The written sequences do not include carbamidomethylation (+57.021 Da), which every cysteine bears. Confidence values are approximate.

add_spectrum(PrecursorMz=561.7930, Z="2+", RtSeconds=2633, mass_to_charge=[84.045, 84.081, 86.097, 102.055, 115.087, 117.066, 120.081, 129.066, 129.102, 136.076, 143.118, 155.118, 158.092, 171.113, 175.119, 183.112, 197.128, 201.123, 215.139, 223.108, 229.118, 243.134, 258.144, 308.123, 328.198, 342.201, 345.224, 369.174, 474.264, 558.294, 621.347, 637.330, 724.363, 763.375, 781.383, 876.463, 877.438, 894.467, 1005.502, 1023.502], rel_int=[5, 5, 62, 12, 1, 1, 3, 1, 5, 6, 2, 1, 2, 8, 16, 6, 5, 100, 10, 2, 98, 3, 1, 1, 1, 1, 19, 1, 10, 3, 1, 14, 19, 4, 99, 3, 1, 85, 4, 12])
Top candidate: VEIGSYEGIR (75%) / VEIGSYEGLR (25%)
Observed mass: 1121.571 Da
Identified fragments for the first candidate:
- 201.123: a2
- 781.383: y7
- 229.118: b2
- 894.467: y8
- 86.097: L/I immonium
- 724.363: y6
- 345.224: y3
- 175.119: y1
- 637.330: y5
- 102.055: E immonium
- 1023.502: y9
- 215.139: internal EI-CO
- 474.264: y4
- 171.113: internal IG
- 136.076: Y immonium
- 84.045: E-H2O immonium
- 1005.502: y9-H2O
- 763.375: y7-H2O
- 243.134: internal EI
- 876.463: y8-H2O
- 143.118: internal IG-CO
- 158.092: y1-NH3
- 328.198: y3-NH3
- 258.144: internal IGS
- 877.438: y8-NH3
- 308.123: internal GSY
- 342.201: b3

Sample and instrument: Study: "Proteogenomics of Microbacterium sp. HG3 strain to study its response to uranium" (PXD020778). The sample material stems from Microbacterium sp. Sample conditions: strain: HG3. Enzyme: trypsin. The spectra were recorded on Q Exactive HF.